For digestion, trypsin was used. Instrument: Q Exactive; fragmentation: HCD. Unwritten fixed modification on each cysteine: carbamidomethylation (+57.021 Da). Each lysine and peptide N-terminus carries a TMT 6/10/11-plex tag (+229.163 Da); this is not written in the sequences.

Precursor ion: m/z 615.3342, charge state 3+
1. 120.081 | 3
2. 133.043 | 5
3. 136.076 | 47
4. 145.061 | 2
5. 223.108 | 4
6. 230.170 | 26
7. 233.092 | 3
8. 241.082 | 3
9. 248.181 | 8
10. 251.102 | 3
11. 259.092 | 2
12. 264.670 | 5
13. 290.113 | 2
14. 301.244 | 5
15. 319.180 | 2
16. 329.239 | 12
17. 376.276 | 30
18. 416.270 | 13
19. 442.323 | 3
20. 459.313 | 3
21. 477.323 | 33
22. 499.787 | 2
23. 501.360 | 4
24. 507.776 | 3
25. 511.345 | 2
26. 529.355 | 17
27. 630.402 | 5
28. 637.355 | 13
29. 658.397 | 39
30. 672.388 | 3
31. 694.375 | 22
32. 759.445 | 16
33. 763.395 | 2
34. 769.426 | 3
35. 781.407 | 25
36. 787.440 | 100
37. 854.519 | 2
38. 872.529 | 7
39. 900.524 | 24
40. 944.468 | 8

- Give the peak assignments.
  376.276: y1
477.323: y2
637.355: y3
319.180: y3(2+)
694.375: y4
781.407: y5
944.468: y6
329.239: b1
416.270: b2
529.355: b3
658.397: b4
787.440: b5
900.524: b6
459.313: y2-H2O
763.395: y5-H2O
511.345: b3-H2O
769.426: b5-H2O
301.244: a1
501.360: a3
630.402: a4
759.445: a5
872.529: a6
145.061: internal SG
223.108: internal YS-CO
233.092: internal YS-H2O
241.082: internal EE-H2O
251.102: internal YS
259.092: internal EE
133.043: immonium C(cam)
136.076: immonium Y
230.170: tag ion

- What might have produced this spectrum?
  VSLEEIYSGCTK
Conf.: confident, 99%

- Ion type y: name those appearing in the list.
  y1, y2, y3, y4, y5 and y6.

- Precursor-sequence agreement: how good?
  Theory gives m/z 615.3340; the error is then +0.3 ppm.

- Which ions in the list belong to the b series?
  b1, b2, b3, b4, b5 and b6.

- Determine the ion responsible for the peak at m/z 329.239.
  What appears at m/z 329.239 is b1, namely the first residue (V), charge 1+.